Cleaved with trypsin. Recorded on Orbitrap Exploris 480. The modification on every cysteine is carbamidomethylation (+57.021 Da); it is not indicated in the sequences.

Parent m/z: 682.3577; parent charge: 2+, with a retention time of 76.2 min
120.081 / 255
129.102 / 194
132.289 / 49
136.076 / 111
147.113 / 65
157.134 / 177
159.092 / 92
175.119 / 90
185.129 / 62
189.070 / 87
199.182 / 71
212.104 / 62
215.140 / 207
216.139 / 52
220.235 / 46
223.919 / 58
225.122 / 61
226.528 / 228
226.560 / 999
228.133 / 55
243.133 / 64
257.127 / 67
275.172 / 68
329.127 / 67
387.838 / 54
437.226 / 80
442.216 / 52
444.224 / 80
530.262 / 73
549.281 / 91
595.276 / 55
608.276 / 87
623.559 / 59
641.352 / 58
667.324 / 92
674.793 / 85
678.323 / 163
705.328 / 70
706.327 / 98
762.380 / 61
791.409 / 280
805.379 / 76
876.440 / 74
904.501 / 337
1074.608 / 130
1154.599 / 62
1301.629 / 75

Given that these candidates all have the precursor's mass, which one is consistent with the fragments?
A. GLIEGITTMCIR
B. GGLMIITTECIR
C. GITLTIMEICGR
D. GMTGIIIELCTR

GMTGIIIELCTR, labeled D. The number of matched b and y ions is 1 for A, 3 for B, 1 for C and 7 for D.

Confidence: 99%
Assigned peaks: 175.119 y1 | 189.070 b2 | 329.127 b4-H2O | 442.216 b5-H2O | 549.281 y4 | 678.323 y5 | 791.409 y6 | 904.501 y7 | 1074.608 y9